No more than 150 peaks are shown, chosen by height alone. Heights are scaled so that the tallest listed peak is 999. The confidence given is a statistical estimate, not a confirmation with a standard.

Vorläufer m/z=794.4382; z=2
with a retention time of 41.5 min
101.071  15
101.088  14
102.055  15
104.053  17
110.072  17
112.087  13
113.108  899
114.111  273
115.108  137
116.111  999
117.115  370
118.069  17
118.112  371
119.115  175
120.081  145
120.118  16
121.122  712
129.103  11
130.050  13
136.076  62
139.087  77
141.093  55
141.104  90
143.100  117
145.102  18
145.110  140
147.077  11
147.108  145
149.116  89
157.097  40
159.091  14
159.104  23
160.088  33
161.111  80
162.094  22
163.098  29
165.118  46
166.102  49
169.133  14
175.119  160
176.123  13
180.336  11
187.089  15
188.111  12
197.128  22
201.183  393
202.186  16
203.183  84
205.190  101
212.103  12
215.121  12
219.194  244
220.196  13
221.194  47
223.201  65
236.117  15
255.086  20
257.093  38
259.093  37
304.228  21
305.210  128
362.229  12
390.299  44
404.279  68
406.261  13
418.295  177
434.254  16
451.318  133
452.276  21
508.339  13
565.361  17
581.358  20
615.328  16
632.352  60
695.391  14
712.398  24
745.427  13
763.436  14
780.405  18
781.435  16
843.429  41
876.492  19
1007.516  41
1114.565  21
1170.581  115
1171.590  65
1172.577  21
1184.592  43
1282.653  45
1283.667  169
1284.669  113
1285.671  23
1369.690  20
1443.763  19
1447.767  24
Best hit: [+304.2054]-LYMMLPVFNR - almost certain
Theoretical neutral mass: 1586.8620 Da
Cleavages seen: 6 of 9
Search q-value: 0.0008
Neutral mass: 1586.862 Da
Order not fixed by the main ion series: P6-N9
Annotation:
| m/z | ion |
|---|---|
| 175.119 | y1 +R |
| 632.352 | y5 |
| 745.427 | y6 +L |
| 1007.516 | y8 +MM |
| 1170.581 | y9 +Y |
| 418.295 | b1 +[+304.2054]-L |
| 581.358 | b2 +Y |
| 712.398 | b3 +M |
| 843.429 | b4 +M |
| 615.328 | y5-NH3 |
| 390.299 | a1 |
| 104.053 | imm. M |
| 112.087 | imm. R-NH3 |
| 136.076 | imm. Y |
| 305.210 | tag ion |
| 113.108 | tag reporter |
| 114.111 | tag reporter |
| 115.108 | tag reporter |
| 116.111 | tag reporter |
| 117.115 | tag reporter |
| 118.112 | tag reporter |
| 119.115 | tag reporter |
| 120.118 | tag reporter |
| 121.122 | tag reporter |
| 176.123 | y1 M+1 |
| 1171.590 | y9 M+1 |

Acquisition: Organism(s): Acanthochromis polyacanthus. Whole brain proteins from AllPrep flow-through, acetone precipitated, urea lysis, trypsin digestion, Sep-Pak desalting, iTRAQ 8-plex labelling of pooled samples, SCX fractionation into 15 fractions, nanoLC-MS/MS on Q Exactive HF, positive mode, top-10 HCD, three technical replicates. Sample conditions: material: whole brain; time: juvenile, 5 weeks old; extract: protein, tryptic peptides, SCX fractionated; mixed channels: control and elevated CO2 (short-term, long-term, inter-generational) for sensitive and tolerant parental phenotypes. The proteins underwent trypsin digestion. Instrument used: Q Exactive HF.